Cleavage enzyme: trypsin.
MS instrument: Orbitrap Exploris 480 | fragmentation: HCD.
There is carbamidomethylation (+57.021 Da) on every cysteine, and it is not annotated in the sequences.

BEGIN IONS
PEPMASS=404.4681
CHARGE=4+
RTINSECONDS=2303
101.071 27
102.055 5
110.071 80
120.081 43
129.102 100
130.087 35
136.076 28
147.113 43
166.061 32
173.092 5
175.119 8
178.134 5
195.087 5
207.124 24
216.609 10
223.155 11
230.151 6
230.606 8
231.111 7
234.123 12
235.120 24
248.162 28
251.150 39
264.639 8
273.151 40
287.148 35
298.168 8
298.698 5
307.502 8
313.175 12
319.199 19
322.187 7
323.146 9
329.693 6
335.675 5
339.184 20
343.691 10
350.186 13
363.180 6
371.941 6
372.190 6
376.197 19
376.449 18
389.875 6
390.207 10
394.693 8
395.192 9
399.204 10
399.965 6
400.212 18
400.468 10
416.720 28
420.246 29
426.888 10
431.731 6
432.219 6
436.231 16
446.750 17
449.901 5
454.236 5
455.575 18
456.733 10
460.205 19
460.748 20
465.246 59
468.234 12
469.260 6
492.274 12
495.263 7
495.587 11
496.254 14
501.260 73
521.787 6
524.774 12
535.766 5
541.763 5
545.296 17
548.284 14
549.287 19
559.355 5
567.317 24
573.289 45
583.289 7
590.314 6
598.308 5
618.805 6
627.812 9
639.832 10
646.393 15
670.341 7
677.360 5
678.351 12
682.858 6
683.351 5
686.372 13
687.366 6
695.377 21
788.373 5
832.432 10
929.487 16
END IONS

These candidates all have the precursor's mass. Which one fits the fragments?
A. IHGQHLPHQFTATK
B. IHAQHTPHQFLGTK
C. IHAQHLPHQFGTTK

Pick A, IHGQHLPHQFTATK. Matched b and y ions by option: 27 for A, 7 for B and 7 for C.

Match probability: 0.99
Assigned peaks:
101.071: imm Q
110.071: imm H
120.081: imm F
129.102: y1-H2O
130.087: y1-NH3
147.113: y1
173.092: internal TA
195.087: internal HG
207.124: internal PH-CO
223.155: a2
230.151: y2-H2O
235.120: internal PH
248.162: y2
251.150: b2
287.148: b5^2
307.502: b8^3
319.199: y3
323.146: internal HGQ
339.184: y6-H2O^2
343.691: b6^2
350.186: b9^3
363.180: internal PHQ
376.197: y13^4
376.449: y13^4+i
399.204: b10^3
399.965: p-H2O^4
400.212: p-NH3^4
416.720: y7^2
420.246: y4
436.231: b4
455.575: y12^3
456.733: y8-NH3^2
460.205: internal HGQH
460.748: b8^2
465.246: y8^2
501.260: y13^3
521.787: y9^2
524.774: b9^2
545.296: a5
567.317: y5
573.289: b5
590.314: y10^2
598.308: b10^2
639.832: b11-H2O^2
677.360: y6-H2O
678.351: y6-NH3
682.858: y12^2
686.372: b6
695.377: y6
832.432: y7
929.487: y8